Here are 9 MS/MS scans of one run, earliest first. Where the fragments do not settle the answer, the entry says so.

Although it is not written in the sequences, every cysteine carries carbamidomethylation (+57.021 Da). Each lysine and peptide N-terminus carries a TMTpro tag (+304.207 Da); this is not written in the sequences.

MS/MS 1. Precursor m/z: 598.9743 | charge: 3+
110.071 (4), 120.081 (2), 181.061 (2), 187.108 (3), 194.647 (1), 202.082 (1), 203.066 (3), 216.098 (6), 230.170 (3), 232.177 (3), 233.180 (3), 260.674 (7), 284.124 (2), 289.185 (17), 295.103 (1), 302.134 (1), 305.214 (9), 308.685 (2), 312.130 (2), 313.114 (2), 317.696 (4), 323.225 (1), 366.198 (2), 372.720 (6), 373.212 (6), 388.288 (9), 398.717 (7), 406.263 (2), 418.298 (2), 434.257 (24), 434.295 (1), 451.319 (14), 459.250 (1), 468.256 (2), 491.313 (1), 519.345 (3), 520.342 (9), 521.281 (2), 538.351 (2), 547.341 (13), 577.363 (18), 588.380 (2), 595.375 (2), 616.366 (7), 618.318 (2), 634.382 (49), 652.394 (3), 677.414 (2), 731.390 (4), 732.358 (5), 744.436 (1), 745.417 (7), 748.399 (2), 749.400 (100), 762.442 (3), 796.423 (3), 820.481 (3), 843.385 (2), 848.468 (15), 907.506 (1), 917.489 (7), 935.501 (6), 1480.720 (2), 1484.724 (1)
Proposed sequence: ELSDVSQGGS[Phospho]K, probability 0.99
Interpreted peaks:
mz,ion
187.108,int VS
203.066,int SD
216.098,int SQ
260.674,y2-H3PO4(2+)
284.124,int SDV-H2O
289.185,y3-H3PO4(2+)
302.134,int SDV
305.214,cleaved tag
317.696,y4-H3PO4(2+)
406.263,a1
434.257,b1
434.295,y1-NH3
451.319,y1
519.345,a2
520.342,y2-H3PO4
547.341,b2
577.363,y3-H3PO4
616.366,b3-H2O
618.318,y2
731.390,b4-H2O
732.358,y4
749.400,b4
762.442,y5-H3PO4
843.385,y5-NH3
848.468,b5
907.506,a6
917.489,b6-H2O
935.501,b6

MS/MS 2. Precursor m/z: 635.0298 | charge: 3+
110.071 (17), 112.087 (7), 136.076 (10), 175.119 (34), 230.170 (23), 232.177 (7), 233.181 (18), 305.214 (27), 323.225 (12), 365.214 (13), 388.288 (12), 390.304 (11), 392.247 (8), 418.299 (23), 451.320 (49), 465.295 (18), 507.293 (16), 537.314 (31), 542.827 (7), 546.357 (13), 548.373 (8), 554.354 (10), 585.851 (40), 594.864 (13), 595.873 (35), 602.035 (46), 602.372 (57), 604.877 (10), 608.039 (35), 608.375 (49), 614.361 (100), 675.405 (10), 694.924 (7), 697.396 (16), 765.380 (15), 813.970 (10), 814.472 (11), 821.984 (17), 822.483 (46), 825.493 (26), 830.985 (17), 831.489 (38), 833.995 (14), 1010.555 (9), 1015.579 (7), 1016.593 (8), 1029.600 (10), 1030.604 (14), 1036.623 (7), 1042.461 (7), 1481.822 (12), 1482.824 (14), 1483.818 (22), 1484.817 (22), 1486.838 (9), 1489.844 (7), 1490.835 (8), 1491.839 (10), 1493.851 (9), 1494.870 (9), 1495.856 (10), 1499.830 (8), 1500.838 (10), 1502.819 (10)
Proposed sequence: IQKET[Phospho]PTLQR via the M+1 peak, probability 0.85; other, probability 0.15
Interpreted peaks:
mz,ion
112.087,immonium R-NH3
175.119,y1
305.214,cleaved tag
390.304,a1
418.299,b1
546.357,b2
554.354,b4(2+)
595.873,b5-H3PO4(2+)
602.035,p-H3PO4(3+)
602.372,p-H3PO4(3+) M+1
614.361,y5
694.924,b7-H3PO4(2+)
697.396,y6-H3PO4

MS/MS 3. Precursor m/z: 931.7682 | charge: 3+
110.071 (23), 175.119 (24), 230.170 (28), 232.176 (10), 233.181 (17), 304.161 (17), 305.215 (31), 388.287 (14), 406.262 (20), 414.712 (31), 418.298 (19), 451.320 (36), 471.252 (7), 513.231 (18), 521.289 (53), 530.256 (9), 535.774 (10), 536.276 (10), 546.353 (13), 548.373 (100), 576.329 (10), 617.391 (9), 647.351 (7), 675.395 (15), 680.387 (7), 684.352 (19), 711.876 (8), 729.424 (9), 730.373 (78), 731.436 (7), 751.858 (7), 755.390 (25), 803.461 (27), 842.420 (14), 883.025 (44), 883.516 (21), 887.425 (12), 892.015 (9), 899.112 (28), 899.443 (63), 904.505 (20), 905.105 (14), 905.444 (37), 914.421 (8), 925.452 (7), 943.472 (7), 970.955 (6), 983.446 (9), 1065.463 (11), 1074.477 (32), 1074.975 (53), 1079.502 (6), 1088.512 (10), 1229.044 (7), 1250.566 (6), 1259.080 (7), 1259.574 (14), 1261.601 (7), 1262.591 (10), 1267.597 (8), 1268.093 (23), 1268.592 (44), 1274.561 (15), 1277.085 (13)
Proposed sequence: TDYASTSEDEFGSNRNS[Phospho]PK, probability 0.95
Interpreted peaks:
mz,ion
305.215,cleaved tag
406.262,b1
451.320,y1
521.289,b2
548.373,y2
617.391,y3-H3PO4
684.352,b3
731.436,y4-H3PO4
751.858,y10-NH3(2+)
755.390,b4
842.420,b5
899.112,p-H3PO4(3+)
899.443,p-H3PO4(3+) M+1
925.452,b6-H2O
943.472,b6
1074.477,b17-H3PO4(2+)
1074.975,b17-H3PO4(2+) M+1
1274.561,b9

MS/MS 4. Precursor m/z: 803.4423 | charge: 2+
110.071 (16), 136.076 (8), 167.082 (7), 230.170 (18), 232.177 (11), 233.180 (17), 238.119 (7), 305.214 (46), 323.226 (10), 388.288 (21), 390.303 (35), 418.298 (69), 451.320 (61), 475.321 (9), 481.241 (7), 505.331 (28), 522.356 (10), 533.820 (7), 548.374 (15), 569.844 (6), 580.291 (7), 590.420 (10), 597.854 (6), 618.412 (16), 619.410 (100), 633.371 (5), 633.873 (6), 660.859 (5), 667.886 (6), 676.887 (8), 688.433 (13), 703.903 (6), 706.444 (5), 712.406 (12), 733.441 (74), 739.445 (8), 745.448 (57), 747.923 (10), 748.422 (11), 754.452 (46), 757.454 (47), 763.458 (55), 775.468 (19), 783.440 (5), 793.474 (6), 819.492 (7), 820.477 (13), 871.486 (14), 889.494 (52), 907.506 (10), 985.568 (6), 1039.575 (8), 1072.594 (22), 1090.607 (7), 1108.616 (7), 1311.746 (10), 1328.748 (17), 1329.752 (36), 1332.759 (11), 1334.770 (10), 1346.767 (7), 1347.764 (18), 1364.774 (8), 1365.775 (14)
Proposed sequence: ISLDSS[Phospho]PAK, probability 0.95
Interpreted peaks:
mz,ion
305.214,cleaved tag
390.303,a1
418.298,b1
451.320,y1
505.331,b2
522.356,y2
590.420,a3
618.412,b3
619.410,y3
688.433,y4-H3PO4
733.441,b4
754.452,p-H3PO4(2+)
775.468,y5-H3PO4
820.477,b5
889.494,b6-H3PO4
1090.607,y8-H3PO4

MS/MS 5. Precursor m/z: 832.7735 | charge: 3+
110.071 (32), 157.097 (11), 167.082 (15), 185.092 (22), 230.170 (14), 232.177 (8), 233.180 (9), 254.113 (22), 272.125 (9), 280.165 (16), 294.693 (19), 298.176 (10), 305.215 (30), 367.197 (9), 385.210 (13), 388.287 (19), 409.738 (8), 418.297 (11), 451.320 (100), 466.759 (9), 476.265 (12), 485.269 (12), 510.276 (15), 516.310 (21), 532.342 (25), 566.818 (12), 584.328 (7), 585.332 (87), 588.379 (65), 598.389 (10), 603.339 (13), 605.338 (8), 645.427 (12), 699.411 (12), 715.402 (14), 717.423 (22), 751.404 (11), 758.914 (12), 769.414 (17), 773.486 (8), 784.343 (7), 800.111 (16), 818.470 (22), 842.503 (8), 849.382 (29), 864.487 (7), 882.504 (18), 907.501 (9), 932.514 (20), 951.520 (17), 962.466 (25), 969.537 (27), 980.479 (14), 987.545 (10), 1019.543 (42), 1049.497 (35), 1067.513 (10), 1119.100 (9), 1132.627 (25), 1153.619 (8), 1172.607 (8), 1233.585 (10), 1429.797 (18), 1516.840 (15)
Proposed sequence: PNS[Phospho]PSISPSILSNTEHK, probability 0.98
Interpreted peaks:
mz,ion
110.071,immonium H
157.097,int PS-CO
167.082,int PS-H2O
185.092,int PS
254.113,int SPS-H2O
272.125,int SPS
280.165,int PSI-H2O
294.693,y2(2+)
298.176,int PSI
305.215,cleaved tag
385.210,int PSIS
409.738,y4(2+)
451.320,y1
466.759,y5(2+)
510.276,y6(2+)
516.310,b2
566.818,y7(2+)
585.332,b3-H3PO4
588.379,y2
605.338,y14(3+)
699.411,y3-H2O
715.402,y10(2+)
717.423,y3
758.914,y11(2+)
769.414,b5-H3PO4
800.111,p-H3PO4(3+)
818.470,y4
849.382,b5-H2O
882.504,b6-H3PO4
907.501,y14(2+)
932.514,y5
962.466,b6-H2O
969.537,b7-H3PO4
980.479,b6
1019.543,y6
1049.497,b7-H2O
1067.513,b7
1132.627,y7
1153.619,b9-H3PO4
1233.585,b9-H2O
1429.797,y10
1516.840,y11

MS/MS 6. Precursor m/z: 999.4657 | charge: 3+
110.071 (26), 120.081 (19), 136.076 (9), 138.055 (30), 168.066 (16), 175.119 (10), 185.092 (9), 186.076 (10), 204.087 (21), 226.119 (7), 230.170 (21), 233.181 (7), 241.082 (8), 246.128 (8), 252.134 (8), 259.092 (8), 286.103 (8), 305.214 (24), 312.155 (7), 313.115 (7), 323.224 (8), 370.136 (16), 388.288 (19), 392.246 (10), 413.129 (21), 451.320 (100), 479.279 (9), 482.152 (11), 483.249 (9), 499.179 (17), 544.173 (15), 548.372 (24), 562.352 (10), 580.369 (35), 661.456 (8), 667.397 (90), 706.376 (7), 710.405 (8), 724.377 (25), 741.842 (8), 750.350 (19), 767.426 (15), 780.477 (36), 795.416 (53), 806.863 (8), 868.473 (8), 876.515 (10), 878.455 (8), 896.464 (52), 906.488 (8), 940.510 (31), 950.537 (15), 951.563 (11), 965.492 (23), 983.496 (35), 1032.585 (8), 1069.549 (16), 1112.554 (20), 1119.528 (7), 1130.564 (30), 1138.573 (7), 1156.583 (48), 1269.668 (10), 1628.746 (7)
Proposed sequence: SSTSGATSFGS[Phospho]NEEISECLSEK via the M+1 peak, probability 0.98
Interpreted peaks:
mz,ion
120.081,immonium F
241.082,int EE-H2O
259.092,int EE
305.214,cleaved tag
392.246,b1
451.320,y1
479.279,b2
562.352,y2-H2O
667.397,y3
724.377,b5
767.426,a6
780.477,y4
795.416,b6
868.473,a7
878.455,b7-H2O
896.464,b7
940.510,y5
965.492,b8-H2O
983.496,b8
1069.549,y6
1112.554,b9-H2O
1130.564,b9
1138.573,y7-H2O
1156.583,y7
1269.668,y8
1628.746,b14-H3PO4

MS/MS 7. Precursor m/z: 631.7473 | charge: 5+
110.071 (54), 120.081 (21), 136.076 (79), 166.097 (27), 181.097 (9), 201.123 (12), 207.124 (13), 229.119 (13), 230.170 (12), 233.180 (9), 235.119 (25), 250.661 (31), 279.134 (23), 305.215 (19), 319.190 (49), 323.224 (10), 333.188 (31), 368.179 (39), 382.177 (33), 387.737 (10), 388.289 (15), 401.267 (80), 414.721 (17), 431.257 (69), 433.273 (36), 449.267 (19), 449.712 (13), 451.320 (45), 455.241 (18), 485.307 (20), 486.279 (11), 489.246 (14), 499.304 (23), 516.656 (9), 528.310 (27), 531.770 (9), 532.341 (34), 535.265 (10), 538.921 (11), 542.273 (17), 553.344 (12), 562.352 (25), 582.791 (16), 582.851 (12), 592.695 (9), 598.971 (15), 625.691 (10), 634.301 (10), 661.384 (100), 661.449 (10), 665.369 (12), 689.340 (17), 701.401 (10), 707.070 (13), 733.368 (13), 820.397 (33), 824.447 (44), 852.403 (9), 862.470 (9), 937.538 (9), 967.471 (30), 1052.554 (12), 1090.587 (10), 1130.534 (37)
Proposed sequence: QVEYLDLDLDS[Phospho]GKSTPPRK via the M+1 peak, probability 0.45; QVEYLDLDLDSGKST[Phospho]PPRK via the M+1 peak, probability 0.35; QVEYLDLDLDSGKS[Phospho]TPPRK via the M+1 peak, probability 0.10
Localization is not certain.
Interpreted peaks for the leading candidate:
mz,ion
136.076,immonium Y
305.215,cleaved tag
401.267,y4(2+)
433.273,b1
451.320,y1
532.341,b2
661.384,b3
824.447,b4
937.538,b5
1052.554,b6

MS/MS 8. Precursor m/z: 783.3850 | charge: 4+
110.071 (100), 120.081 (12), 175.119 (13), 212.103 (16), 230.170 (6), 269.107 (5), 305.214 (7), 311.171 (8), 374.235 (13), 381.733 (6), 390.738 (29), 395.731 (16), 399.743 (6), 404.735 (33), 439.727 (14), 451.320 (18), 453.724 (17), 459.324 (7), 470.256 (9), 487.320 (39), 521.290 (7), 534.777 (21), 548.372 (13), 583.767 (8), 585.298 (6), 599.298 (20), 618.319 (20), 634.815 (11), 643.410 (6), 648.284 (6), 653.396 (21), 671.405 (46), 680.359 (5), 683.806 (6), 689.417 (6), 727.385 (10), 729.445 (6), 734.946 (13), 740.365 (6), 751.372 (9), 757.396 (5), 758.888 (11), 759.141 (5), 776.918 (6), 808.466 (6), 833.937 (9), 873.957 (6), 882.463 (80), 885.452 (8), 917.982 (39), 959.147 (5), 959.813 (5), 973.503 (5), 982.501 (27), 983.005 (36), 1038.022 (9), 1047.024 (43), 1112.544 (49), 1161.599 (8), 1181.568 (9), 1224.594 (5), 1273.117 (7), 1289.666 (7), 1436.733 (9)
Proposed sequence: S[Phospho]LPSHMEEAPNVFQLYQRPTSASR via the M+1 peak, probability 0.99
Interpreted peaks:
mz,ion
110.071,immonium H
120.081,immonium F
175.119,y1
212.103,int PN
269.107,int HM
305.214,cleaved tag
311.171,int PNV
404.735,b5-H3PO4(2+)
453.724,b5(2+)
470.256,b6-H3PO4(2+)
487.320,b2-H3PO4
534.777,b7-H3PO4(2+)
583.767,b7(2+)
585.298,b2
599.298,b8-H3PO4(2+)
618.319,y6
634.815,b9-H3PO4(2+)
648.284,b8(2+)
671.405,b4-H3PO4
683.806,b9(2+)
727.385,y12(2+)
740.365,b11-H3PO4(2+)
751.372,b4-H2O
757.396,y7-NH3
776.918,y13(2+)
808.466,b5-H3PO4
833.937,y14(2+)
873.957,y15-NH3(2+)
882.463,y15(2+)
885.452,y8-NH3
917.982,y16(2+)
973.503,y17-H2O(2+)
982.501,y17(2+)
983.005,y17(2+) M+1
1038.022,y18-H2O(2+)
1047.024,y18(2+)
1112.544,y19(2+)
1161.599,y10-NH3
1224.594,y21(2+)
1273.117,y22(2+)
1289.666,y11-NH3
1436.733,y12-NH3

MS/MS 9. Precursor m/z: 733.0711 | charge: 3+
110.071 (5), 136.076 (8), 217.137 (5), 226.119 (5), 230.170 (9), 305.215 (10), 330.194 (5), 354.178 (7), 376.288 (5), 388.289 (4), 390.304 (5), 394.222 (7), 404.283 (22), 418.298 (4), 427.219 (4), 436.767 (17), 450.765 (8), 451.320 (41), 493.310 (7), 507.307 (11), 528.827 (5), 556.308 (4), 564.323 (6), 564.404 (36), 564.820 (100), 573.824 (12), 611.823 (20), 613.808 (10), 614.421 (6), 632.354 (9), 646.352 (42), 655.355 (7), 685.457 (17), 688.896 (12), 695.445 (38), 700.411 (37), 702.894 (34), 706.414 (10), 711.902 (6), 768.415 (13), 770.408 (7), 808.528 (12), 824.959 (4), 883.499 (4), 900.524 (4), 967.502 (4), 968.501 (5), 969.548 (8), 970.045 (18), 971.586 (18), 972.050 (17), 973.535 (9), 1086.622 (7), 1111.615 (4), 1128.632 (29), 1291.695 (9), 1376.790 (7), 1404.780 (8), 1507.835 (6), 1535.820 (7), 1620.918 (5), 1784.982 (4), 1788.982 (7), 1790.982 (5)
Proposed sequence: S[Phospho]REQLIDYLMLK, probability 0.99
Interpreted peaks:
mz,ion
136.076,immonium Y
305.215,cleaved tag
330.194,b3-H3PO4(2+)
394.222,b4-H3PO4(2+)
450.765,b5-H3PO4(2+)
451.320,y1
507.307,b6-H3PO4(2+)
564.404,y2
564.820,b7-H3PO4(2+)
613.808,b7(2+)
646.352,b8-H3PO4(2+)
695.445,y3
700.411,p-H3PO4(3+)
702.894,b9-H3PO4(2+)
768.415,b10-H3PO4(2+)
808.528,y4
824.959,b11-H3PO4(2+)
900.524,b5-H3PO4
971.586,y5
1086.622,y6
1128.632,b7-H3PO4
1291.695,b8-H3PO4
1404.780,b9-H3PO4
1535.820,b10-H3PO4

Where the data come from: The biological material was derived from Homo sapiens. The sample: strain: HEC-50B; material: cells; time: 12 days culture; extract: phosphopeptides (Fe-NTA enrichment); mixed conditions: wild type and MAPK14 knockout, 2D monolayer and 3D spheroid; fraction: 1. Protease used: trypsin. For these measurements the instrument was Orbitrap Exploris 480 and fragmentation was done by HCD.